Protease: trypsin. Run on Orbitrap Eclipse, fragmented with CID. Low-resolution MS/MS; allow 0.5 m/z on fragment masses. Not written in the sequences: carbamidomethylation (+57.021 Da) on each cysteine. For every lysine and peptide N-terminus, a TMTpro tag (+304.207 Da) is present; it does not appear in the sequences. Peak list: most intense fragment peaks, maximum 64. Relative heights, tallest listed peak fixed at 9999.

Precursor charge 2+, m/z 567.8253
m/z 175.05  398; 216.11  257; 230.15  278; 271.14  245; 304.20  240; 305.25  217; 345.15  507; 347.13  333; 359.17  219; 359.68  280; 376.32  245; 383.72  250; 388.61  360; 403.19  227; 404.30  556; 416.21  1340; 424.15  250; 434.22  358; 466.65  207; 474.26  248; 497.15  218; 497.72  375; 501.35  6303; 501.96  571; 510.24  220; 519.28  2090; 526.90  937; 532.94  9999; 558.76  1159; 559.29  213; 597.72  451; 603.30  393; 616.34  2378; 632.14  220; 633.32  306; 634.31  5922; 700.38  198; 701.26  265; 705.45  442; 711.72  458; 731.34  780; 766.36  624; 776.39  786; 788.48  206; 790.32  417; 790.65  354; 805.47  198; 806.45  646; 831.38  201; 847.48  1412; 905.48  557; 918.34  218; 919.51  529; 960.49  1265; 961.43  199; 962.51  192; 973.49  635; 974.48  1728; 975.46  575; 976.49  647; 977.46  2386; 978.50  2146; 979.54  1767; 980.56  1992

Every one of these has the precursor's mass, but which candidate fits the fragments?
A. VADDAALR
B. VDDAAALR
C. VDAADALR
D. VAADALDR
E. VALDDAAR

Answer: B, VDDAAALR.

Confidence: 99%
Peak identities:
175.05	y1
271.14	y2-NH3
359.17	y3
376.32	a1
404.30	b1
501.35	y5
519.28	b2
558.76	parent-H2O^2
616.34	y6 or b3-H2O
634.31	b3
705.45	b4
731.34	y7
776.39	b5
847.48	b6
960.49	b7
961.43	b7 isotope